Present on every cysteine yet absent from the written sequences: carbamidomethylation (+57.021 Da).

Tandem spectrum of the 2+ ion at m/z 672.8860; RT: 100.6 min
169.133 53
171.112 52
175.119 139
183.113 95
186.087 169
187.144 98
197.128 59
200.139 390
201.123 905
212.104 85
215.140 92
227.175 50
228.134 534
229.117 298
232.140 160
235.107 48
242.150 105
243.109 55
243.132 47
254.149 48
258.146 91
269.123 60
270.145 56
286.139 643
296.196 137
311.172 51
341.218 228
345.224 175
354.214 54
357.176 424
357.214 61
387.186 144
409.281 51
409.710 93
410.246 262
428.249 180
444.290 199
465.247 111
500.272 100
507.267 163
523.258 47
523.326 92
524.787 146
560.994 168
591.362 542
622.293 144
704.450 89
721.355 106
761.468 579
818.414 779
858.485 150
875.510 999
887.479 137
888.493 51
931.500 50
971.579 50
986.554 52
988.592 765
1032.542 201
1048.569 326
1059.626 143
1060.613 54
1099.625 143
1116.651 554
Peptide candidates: {"DIGALNGIFVLGR": "99%"}
Modified residues: none
Chemical formula: C61H101N17O17
Precursor mass error: +1.0 ppm
Order not shown by the fragments: D1-I2
Ion assignments:
mz,ion
171.112,internal IG
175.119,y1
200.139,internal LN-CO
201.123,a2
228.134,internal LN
229.117,b2
232.140,y2
242.150,internal IGA
258.146,a3
286.139,b3
345.224,y3
357.176,b4
444.290,y4
591.362,y5
704.450,y6
761.468,y7
858.485,y8-NH3
875.510,y8
988.592,y9
1059.626,y10
1099.625,y11-NH3
1116.651,y11

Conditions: Organism(s): Homo sapiens. Sample details: strain: NB4; material: cells; medium: RPMI-1640; method: label-free nanoLC-MS/MS, Q Exactive, Top10 HCD. Fragmentation = HCD.